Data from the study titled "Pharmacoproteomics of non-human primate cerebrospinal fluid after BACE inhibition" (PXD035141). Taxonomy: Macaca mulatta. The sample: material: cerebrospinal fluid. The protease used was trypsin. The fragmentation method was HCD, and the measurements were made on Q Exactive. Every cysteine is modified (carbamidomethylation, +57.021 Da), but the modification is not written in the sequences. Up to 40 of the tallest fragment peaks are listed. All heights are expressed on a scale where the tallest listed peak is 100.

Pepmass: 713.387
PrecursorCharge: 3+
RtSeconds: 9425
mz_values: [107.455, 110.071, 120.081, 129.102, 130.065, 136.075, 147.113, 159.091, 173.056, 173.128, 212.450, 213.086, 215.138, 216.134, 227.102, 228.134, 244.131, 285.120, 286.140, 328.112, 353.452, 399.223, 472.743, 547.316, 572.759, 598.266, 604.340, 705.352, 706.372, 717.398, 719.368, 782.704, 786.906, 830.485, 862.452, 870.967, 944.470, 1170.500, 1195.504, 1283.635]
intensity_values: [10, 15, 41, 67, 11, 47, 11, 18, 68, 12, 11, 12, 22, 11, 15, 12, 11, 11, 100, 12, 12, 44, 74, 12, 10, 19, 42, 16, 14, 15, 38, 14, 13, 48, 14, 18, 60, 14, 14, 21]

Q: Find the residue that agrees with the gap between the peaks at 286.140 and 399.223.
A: The spacing comes out at 113.083. That corresponds to leucine or isoleucine (L/I), residue mass 113.084.

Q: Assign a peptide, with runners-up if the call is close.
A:
1. [+43.0058]-ELLQLSKPELPQDGTGTLR (strong)

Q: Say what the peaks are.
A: [(286.140, "b2"), (472.743, "y9++"), (173.056, "b1"), (944.470, "y9"), (399.223, "b3"), (604.340, "y6"), (719.368, "y7"), (215.138, "internal TL"), (1283.635, "y12"), (227.102, "internal PE"), (706.372, "y13++"), (547.316, "y5"), (216.134, "internal SK")]

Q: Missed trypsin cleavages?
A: It has none.

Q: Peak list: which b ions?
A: b1, b2 and b3.

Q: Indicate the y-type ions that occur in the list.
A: y5, y6, y7, y9, y12 and y13.